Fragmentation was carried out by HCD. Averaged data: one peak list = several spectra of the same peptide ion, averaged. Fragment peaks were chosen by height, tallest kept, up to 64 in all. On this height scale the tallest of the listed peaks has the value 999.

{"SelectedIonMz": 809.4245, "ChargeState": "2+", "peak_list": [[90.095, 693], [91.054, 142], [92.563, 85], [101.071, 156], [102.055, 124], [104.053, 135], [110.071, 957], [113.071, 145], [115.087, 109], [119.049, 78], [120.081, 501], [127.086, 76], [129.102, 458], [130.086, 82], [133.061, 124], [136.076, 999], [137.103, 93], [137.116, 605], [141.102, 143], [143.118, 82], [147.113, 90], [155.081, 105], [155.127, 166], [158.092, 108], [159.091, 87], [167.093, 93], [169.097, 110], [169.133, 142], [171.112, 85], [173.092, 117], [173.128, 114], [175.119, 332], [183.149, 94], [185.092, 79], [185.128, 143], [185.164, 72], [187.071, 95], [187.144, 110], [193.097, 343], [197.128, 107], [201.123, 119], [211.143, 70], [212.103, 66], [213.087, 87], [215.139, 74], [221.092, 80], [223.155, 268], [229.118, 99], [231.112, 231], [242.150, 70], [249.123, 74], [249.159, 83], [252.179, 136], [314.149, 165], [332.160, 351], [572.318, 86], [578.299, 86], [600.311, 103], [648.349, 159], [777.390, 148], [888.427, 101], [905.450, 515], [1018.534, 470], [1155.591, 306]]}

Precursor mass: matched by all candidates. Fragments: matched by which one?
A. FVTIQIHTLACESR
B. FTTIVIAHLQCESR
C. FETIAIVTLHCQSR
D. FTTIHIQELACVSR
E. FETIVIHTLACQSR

FTTIHIQELACVSR, labeled D.

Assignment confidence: 99%
Peak annotations:
101.071 imm(Q)
102.055 imm(E)
110.071 imm(H)
120.081 imm(F)
158.092 y1-NH3
175.119 y1
231.112 b2-H2O
249.123 b2
332.160 b3-H2O
572.318 a5
578.299 y10^2
600.311 b5
648.349 y6
777.390 y7
888.427 y8-NH3
905.450 y8
1018.534 y9
1155.591 y10